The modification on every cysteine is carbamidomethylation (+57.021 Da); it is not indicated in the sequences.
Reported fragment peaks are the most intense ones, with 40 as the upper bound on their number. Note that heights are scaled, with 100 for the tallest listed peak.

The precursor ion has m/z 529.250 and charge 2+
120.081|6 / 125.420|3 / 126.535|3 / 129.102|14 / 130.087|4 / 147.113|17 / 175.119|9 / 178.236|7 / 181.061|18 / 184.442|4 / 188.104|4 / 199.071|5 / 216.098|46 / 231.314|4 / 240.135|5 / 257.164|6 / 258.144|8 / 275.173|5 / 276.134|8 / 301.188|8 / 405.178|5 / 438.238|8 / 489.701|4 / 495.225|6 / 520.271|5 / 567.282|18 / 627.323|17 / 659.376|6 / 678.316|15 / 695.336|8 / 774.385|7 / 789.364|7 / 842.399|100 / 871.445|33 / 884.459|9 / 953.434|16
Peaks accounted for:
- 147.113: y1+
- 275.173: y2+
- 438.238: y3+
- 567.282: y4+
- 695.336: y5+
- 842.399: y6+
- 216.098: b2+
- 129.102: y1-H2O+
- 130.087: y1-NH3+
- 257.164: y2-H2O+
- 258.144: y2-NH3+
- 678.316: y5-NH3+
- 953.434: y7-NH3+
- 199.071: b2-NH3+
- 188.104: a2+
- 276.134: int. QF
- 405.178: int. FQE
- 120.081: Imm-F
Best hit: SQFQEYQK
Estimated confidence: firm
Theoretical neutral mass: 1056.4876 Da; Matched intensity: 65%; Backbone bonds with an ion: 6 of 7; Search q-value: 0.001; Protein match: Structural maintenance of chromosomes protein (LOC113492451, A0A7E5VBM4); Protein positions: 215-222

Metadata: Species listed for the study: Spodoptera frugiperda and Trichoplusia ni. The sample: strain: High Five; material: cells; extract: tryptic peptides, high pH reversed-phase prefractionated; method: MaxQuant Andromeda peak list, HCD FTMS. The sample was digested using trypsin. Fragment m/z values are singly charged equivalents where a charge could be assigned, and as recorded otherwise.